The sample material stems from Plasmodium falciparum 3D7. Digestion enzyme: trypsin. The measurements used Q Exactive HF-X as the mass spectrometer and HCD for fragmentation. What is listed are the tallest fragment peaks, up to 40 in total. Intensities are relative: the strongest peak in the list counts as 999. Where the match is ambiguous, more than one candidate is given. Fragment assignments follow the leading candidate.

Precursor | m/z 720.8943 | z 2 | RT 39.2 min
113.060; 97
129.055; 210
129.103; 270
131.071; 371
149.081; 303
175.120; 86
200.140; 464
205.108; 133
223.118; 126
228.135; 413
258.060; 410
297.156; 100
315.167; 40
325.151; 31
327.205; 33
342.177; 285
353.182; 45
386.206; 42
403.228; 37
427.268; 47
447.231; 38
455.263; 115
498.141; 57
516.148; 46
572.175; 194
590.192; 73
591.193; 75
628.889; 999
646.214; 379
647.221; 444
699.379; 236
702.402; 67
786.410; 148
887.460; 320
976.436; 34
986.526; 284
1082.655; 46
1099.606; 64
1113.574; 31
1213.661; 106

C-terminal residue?
Lysine, symbol K.

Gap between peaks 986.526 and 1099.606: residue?
They sit 113.080 apart, and that matches leucine or isoleucine (L/I) (residue mass 113.084).

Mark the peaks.
y3 +QQK = 403.228, y6 +PAQ = 699.379, y7 +S = 786.410, y8 +T = 887.460, y9 +V = 986.526, y10 +I = 1099.606, y11 +N = 1213.661, b2 +NI = 228.135, b3 +N = 342.177, b4 +I = 455.263, y1-H2O = 129.103, y3-NH3 = 386.206, b3-NH3 = 325.151, a2 = 200.140, a4 = 427.268, internal-PAQ = 297.156, internal-NIV = 327.205

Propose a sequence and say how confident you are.
NINIVTSPAQQQK (prob. 99%)

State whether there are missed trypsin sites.
No missed sites.

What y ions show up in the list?
y3, y6, y7, y8, y9, y10 and y11.